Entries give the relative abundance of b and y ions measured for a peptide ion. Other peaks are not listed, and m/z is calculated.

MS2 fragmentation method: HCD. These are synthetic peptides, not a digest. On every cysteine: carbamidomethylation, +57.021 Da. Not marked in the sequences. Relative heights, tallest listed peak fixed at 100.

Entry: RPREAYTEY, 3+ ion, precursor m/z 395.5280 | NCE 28
182.081 64 y1
205.635 1 b3^2+
254.161 1 b2
270.156 4 b4^2+
305.675 6 b5^2+
311.124 1 y2
387.206 17 b6^2+
410.262 1 b3
437.730 42 b7^2+
502.251 100 b8^2+
610.342 1 b5
773.405 1 b6
874.453 1 b7

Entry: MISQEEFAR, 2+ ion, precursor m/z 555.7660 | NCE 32
175.119 6 y1
245.132 15 b2
246.156 2 y2
332.164 2 b3
390.188 1 y6^2+
393.224 5 y3
433.704 1 y7^2+
460.222 1 b4
490.246 1 y8^2+
522.267 9 y4
589.265 1 b5
651.310 17 y5
779.368 10 y6
866.400 100 y7
979.484 9 y8

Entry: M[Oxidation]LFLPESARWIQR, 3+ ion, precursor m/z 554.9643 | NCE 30
175.119 6 y1
261.127 11 b2
303.178 1 y2
408.195 12 b3
416.262 1 y3
458.759 5 y7^2+
521.279 1 b4
523.281 2 y8^2+
571.807 62 y9^2+
602.341 1 y4
628.349 36 y10^2+
701.883 100 y11^2+
758.425 16 y12^2+

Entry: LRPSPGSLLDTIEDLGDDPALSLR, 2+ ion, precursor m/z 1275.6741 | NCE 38
175.119 8 y1
270.192 5 b2
288.203 2 y2
375.235 2 y3
454.277 2 b4
488.319 1 y4
559.356 1 y5
608.352 1 b6
656.409 100 y6
695.383 1 b7
747.894 1 b14^2+
771.436 9 y7
808.468 1 b8
921.552 1 b9
943.484 1 y9
996.500 1 b19^2+
1036.579 18 b10
1056.568 7 y10
1137.626 1 b11
1171.595 2 y11
1250.710 1 b12
1300.638 1 y12
1379.753 1 b13
1413.722 1 y13
1494.780 7 b14
1514.770 3 y14
1629.797 1 y15
1742.881 1 y16
1779.912 3 b17
1894.939 7 b18